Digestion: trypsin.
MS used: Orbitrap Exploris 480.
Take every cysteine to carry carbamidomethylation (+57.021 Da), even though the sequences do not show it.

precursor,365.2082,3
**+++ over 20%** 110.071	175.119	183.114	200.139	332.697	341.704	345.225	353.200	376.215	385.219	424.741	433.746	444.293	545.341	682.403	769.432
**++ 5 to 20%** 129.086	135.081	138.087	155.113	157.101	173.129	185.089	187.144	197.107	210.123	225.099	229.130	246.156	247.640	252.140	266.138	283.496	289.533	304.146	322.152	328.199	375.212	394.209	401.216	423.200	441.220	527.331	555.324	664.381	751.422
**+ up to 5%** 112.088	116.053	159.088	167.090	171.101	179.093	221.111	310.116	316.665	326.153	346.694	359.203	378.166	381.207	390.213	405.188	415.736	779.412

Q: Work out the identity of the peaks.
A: 110.07 is Imm-H, 112.09 is Imm-R-NH3, 175.12 is y1, 200.14 is a2, 210.12 is b2-H2O, 225.10 is internal SH, 229.13 is y2-NH3, 246.16 is y2, 266.14 is b5-H2O 2+, 316.67 is b6-H2O 2+, 322.15 is internal PSH, 328.20 is y3-NH3, 332.70 is y6-H2O 2+, 341.70 is y6 2+, 345.23 is y3, 359.20 is precursor-H2O 3+, 376.22 is y7-H2O 2+, 385.22 is y7 2+, 394.21 is b4-H2O, 423.20 is internal PSHT, 433.75 is y8 2+, 444.29 is y4, 527.33 is y5-H2O, 545.34 is y5, 682.40 is y6, 751.42 is y7-H2O, 769.43 is y7

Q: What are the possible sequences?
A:
* QVPSHTVVAR [near certain]

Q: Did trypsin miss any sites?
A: None.

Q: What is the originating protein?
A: Serotransferrin (TF, P02787), residues 264 to 273.